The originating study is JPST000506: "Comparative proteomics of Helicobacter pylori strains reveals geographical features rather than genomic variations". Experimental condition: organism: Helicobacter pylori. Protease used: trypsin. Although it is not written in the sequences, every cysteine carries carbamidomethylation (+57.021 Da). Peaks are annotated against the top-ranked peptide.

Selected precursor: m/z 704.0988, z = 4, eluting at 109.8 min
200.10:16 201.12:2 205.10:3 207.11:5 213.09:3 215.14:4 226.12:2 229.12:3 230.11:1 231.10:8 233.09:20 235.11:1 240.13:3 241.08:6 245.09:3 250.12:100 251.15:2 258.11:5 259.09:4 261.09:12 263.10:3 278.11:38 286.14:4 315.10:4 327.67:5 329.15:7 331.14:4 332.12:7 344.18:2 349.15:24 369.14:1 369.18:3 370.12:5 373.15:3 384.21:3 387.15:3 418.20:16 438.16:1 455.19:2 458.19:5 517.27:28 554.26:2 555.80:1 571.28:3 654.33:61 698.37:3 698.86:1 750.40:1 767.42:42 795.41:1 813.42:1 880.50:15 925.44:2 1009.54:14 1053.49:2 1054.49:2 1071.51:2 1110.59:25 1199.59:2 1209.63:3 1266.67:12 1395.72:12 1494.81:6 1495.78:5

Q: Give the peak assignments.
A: 418.20 = y3 +NER; 517.27 = y4 +V; 654.33 = y5 +H; 327.67 = y5^2; 767.42 = y6 +L; 384.21 = y6^2; 880.50 = y7 +I; 1009.54 = y8 +E; 1110.59 = y9 +T; 555.80 = y9^2; 1266.67 = y11 +GV; 1395.72 = y12 +E; 698.37 = y12^2; 278.11 = b2 +NY; 349.15 = b3 +A; 750.40 = y6-17; 261.09 = b2-17; 331.14 = b3-18; 332.12 = b3-17; 250.12 = a2; 200.10 = int AQ; 201.12 = int VT; 207.11 = int YA-28; 213.09 = int TE-18; 229.12 = int LD; 230.11 = int QE-28; 231.10 = int TE; 235.11 = int YA; 241.08 = int EE-18; 258.11 = int QE; 259.09 = int EE; 286.14 = int VEG; 329.15 = int AQE; 344.18 = int TEI; 387.15 = int QEE; 458.19 = int AQEE

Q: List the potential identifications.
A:
* NYAQEELDNNKVEGVTEILHVNER - 99%